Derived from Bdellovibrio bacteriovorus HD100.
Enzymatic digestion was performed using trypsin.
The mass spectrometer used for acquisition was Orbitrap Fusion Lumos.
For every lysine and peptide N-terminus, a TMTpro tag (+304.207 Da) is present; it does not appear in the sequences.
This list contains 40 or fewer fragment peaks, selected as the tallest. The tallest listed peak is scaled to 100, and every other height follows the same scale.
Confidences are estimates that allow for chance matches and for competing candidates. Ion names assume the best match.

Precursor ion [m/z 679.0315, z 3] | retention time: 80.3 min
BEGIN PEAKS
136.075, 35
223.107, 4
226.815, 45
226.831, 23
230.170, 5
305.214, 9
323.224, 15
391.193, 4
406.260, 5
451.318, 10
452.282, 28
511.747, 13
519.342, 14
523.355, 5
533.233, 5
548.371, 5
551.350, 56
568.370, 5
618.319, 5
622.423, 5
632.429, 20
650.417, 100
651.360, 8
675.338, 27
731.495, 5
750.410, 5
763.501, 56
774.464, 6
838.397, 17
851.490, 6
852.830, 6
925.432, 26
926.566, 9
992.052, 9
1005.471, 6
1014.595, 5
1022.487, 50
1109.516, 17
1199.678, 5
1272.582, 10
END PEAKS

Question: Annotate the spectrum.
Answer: 391.19 [y3] | 618.32 [y5] | 675.34 [y6] | 838.40 [y7] | 925.43 [y8] | 1022.49 [y9] | 511.75 [y9²⁺] | 1109.52 [y10] | 1272.58 [y11] | 452.28 [b1] | 551.35 [b2] | 650.42 [b3] | 763.50 [b4] | 926.57 [b5] | 523.36 [a2] | 622.42 [a3] | 533.23 [PSYGQ internal] | 136.08 [imm Y] | 305.21 [cleaved tag]

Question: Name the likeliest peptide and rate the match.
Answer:
#1 FVVLYSPSYGQVSER: 99%

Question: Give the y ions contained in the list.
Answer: y3, y5, y6, y7, y8, y9, y10 and y11.